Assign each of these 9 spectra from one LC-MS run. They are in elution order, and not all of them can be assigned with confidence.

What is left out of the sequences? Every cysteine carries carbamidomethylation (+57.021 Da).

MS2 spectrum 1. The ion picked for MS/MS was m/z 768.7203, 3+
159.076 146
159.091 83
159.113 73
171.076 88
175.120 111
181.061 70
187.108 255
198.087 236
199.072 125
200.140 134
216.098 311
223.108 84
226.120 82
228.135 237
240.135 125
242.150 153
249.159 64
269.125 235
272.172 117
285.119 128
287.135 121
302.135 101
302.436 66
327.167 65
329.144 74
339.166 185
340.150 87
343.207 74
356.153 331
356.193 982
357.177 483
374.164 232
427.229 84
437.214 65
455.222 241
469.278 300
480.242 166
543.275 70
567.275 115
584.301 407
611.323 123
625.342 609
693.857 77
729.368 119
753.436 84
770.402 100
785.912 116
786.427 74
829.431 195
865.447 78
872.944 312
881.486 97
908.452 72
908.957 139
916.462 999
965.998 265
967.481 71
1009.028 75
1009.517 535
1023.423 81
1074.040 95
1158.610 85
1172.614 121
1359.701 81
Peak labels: 175.120 (y1 +R), 272.172 (y2 +P), 343.207 (y3 +A), 625.342 (y6 +PGQ), 753.436 (y7 +K), 881.486 (y8 +Q), 1172.614 (y10 +YQ), 829.431 (y14^2+), 872.944 (y15^2+ +S), 916.462 (y16^2+ +S), 965.998 (y17^2+ +V), 1009.517 (y18^2+ +S), 159.076 (b2 +AS), 287.135 (b3 +Q), 374.164 (b4 +S), 269.125 (b3-18), 356.153 (b4-18), 455.222 (b5-18), 908.452 (b17-18^2+), 159.113 (internal-SV-28), 187.108 (internal-SV), 198.087 (internal-SQ-18), 216.098 (internal-SQ), 159.091 (imm. W), 908.957 (b17-18^2+ iso1)
Best match: ASQSVSSN(deam)LAWYQQKPGQAPR
Probability correct: 95%
Calculated monoisotopic mass: 2303.1295 Da
Precursor error: +4.2 ppm

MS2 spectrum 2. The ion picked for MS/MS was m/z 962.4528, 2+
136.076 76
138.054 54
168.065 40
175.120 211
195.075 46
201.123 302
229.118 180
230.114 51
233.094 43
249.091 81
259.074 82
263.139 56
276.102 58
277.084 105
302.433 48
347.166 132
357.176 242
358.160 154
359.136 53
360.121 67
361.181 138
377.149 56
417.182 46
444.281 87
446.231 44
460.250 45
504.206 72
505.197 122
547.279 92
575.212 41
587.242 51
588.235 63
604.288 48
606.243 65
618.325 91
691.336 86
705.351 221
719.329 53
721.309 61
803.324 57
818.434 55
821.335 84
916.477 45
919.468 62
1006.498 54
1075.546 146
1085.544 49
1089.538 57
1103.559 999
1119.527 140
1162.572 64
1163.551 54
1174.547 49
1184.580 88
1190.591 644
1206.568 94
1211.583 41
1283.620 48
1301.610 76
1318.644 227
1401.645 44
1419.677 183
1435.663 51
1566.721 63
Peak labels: 175.120 (y1 +R), 347.166 (y3 +GD), 460.250 (y4 +L), 547.279 (y5 +S), 618.325 (y6 +A), 705.351 (y7 +S), 818.434 (y8 +L), 1089.538 (y11 +PSS), 1190.591 (y12 +T), 1318.644 (y13 +Q), 1566.721 (y15 +M(ox)T), 229.118 (b2 +DI), 358.160 (b3 +Q(deam)), 505.197 (b4 +M(ox)), 606.243 (b5 +T), 1301.610 (y13-17), 588.235 (b5-18), 201.123 (a2), 359.136 (internal-M(ox)TQ-18), 377.149 (internal-M(ox)TQ)
Best match: DIQ(deam)M(ox)TQTPSSLSASLGDR
Probability correct: 98%
Calculated monoisotopic mass: 1922.8891 Da
Precursor error: +1.0 ppm
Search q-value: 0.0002

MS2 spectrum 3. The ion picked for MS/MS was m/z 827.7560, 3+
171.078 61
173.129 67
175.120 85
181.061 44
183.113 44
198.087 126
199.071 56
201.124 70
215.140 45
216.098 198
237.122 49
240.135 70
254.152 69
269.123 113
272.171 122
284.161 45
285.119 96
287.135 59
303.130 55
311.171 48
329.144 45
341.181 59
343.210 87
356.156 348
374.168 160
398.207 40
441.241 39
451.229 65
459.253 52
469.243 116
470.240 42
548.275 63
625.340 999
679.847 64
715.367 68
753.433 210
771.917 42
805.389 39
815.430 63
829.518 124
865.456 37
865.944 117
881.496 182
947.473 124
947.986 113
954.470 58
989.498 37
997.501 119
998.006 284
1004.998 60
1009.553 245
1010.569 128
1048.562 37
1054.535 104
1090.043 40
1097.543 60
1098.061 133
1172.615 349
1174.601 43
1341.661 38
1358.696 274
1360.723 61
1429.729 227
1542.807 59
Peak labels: no assignments
Best match: no peptide assigned

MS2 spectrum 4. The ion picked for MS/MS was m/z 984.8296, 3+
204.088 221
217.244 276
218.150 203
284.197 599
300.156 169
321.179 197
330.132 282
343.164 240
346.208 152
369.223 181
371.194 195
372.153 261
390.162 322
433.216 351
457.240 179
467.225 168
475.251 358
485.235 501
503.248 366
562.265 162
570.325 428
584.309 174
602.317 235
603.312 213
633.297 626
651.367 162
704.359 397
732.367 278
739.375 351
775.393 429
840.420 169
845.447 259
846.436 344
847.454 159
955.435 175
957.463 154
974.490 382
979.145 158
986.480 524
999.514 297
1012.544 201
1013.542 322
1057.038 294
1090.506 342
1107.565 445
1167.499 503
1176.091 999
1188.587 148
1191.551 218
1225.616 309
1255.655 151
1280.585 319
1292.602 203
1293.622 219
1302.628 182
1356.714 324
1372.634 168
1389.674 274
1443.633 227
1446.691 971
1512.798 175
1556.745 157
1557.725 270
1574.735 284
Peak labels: no assignments
Best match: no reliable match

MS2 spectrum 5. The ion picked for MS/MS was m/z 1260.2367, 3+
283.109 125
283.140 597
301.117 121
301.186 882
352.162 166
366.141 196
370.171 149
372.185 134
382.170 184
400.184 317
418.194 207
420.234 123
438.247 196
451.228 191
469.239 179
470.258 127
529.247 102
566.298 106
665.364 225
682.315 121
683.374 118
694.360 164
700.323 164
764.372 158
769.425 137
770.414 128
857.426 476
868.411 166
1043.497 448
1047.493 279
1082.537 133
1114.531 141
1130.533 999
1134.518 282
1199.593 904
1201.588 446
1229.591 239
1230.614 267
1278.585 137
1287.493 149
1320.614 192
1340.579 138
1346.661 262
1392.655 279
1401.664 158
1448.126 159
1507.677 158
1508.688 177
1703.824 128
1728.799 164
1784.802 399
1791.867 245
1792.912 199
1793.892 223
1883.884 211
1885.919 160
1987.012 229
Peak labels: 301.186 (y3 +PGK), 438.247 (y4 +H), 566.298 (y5 +Q), 694.360 (y6 +Q), 857.426 (y7 +Y), 1043.497 (y8 +W), 1130.533 (y9 +S), 1229.591 (y10 +V), 1392.655 (y11 +Y), 1507.677 (y12 +N(deam)), 1784.802 (y15 +GGY), 1883.884 (y16 +V), 418.194 (b5), 700.323 (b8 +PGQ), 420.234 (y4-18), 400.184 (b5-18), 682.315 (b8-18), 868.411 (b10-18), 1082.537 (b12-18), 283.140 (internal-PGQ), 370.171 (internal-SPGQ), 372.185 (internal-GQSV), 469.239 (internal-PGQSV), 1508.688 (y12 iso1)
Best match: SVSGSPGQSVTISCTGTSSDVGGYN(deam)YVSWYQQHPGK
Probability correct: 90%
Calculated monoisotopic mass: 3777.6853 Da
Precursor error: +0.8 ppm
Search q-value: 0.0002

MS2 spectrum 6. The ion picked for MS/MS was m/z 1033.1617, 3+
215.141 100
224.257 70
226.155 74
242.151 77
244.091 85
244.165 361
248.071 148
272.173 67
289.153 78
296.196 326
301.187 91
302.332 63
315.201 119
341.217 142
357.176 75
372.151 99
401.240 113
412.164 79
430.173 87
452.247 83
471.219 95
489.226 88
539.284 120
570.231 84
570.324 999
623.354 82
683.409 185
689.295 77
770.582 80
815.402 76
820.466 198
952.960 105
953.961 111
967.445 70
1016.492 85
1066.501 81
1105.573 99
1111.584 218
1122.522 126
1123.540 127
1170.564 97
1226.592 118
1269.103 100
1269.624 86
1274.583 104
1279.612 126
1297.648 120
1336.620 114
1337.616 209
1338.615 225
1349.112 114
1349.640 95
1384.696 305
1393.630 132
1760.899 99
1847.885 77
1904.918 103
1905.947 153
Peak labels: no assignments
Best match: not identified

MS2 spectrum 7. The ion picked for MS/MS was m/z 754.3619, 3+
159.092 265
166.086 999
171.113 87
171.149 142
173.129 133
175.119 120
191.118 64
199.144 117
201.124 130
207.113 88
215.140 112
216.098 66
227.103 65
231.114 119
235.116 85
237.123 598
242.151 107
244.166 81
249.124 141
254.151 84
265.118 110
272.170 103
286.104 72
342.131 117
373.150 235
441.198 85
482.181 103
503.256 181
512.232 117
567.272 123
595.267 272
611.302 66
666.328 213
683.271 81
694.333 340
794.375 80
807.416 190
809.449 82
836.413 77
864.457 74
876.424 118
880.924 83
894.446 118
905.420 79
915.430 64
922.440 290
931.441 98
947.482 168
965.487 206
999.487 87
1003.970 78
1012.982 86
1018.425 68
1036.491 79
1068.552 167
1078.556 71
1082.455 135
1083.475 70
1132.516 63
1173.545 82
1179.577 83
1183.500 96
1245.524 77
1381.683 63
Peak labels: 166.086 (y1 +F), 237.123 (y2 +A), 1082.455 (y10), 1183.500 (y11 +T), 482.181 (b4), 595.267 (b5 +L), 694.333 (b6 +V), 807.416 (b7 +L), 894.446 (b8 +S), 965.487 (b9 +A), 1381.683 (b13), 880.924 (b17^2+), 931.441 (b18^2+ +T), 1012.982 (b19^2+ +Y), 947.482 (b9-18), 922.440 (b18-18^2+), 1003.970 (b19-18^2+), 567.272 (a5), 173.129 (internal-LS-28), 201.124 (internal-LS), 215.140 (internal-LT), 265.118 (internal-TY)
Best match: CSPHLVLSALTSDNHGATYAF
Probability correct: 99%
Calculated monoisotopic mass: 2260.0583 Da
Precursor error: +2.5 ppm
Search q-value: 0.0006

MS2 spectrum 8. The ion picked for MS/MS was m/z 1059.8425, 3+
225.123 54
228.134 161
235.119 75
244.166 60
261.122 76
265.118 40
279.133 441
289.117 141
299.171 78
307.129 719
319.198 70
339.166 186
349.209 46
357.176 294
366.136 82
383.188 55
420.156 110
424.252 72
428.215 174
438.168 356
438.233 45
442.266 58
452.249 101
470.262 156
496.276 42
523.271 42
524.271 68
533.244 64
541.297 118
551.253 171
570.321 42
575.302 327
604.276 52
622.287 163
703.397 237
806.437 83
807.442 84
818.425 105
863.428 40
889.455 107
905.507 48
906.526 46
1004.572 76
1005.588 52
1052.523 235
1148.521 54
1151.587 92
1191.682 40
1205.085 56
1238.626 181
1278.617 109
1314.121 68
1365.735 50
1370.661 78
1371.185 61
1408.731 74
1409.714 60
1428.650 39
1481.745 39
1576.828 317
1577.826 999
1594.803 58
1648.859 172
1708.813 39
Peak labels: 349.209 (y3 +TTK), 575.302 (y5 +PE), 703.397 (y6 +K), 818.425 (y7 +D), 889.455 (y8 +A), 1052.523 (y9 +Y), 1151.587 (y10 +V), 1238.626 (y11 +S), 1408.731 (y13 +GL), 1594.803 (y14 +W), 1205.085 (y21^2+), 1278.617 (y22^2+ +F), 1314.121 (y23^2+ +A), 1370.661 (y24^2+ +L), 307.129 (b2 +(ac)-TY), 438.168 (b3 +M), 551.253 (b4 +L), 622.287 (b5 +A), 289.117 (b2-18), 420.156 (b3-18), 533.244 (b4-18), 604.276 (b5-18), 279.133 (a2)
Best match: (ac)-TYMLAFDVNDEKNWGLSVYADKPETTK
Probability correct: 85%
Next best: other, 15%
Calculated monoisotopic mass: 3176.5012 Da
Precursor error: +1.4 ppm
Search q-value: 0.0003

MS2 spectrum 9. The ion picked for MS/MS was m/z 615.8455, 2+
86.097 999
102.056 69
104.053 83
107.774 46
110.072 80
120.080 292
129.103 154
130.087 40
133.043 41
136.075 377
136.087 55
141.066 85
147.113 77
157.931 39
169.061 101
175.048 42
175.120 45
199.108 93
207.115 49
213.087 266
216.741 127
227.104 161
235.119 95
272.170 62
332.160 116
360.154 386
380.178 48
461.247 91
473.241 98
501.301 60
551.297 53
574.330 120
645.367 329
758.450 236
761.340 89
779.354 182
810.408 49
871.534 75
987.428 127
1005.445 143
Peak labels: 175.120 (y1 +R), 461.247 (y4 +TQG), 574.330 (y5 +L), 645.367 (y6 +A), 758.450 (y7 +L), 871.534 (y8 +L), 213.087 (b2 +(+26)-EG), 360.154 (b3 +F), 473.241 (b4 +L), 332.160 (a3), 86.097 (imm. L/I), 102.056 (imm. E), 120.080 (imm. F)
Best match: (+26)-EGFLLALTQGR
Probability correct: 90%
Calculated monoisotopic mass: 1229.6768 Da
Precursor error: -0.3 ppm
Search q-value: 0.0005

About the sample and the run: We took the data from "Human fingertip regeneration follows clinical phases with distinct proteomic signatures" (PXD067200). This sample is of Homo sapiens origin. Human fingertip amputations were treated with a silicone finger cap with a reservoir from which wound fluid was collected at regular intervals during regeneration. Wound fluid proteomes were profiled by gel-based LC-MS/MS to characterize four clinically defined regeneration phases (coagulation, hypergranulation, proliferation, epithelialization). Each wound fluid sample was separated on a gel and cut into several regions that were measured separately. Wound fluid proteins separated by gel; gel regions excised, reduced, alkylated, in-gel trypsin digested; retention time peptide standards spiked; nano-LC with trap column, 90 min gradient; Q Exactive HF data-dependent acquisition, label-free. Sample conditions: material: wound fluid; clinical group: fingertip amputation wound; treatment: silicone finger cap. Digestion enzyme: trypsin. Mass spectrometer: Q Exactive HF.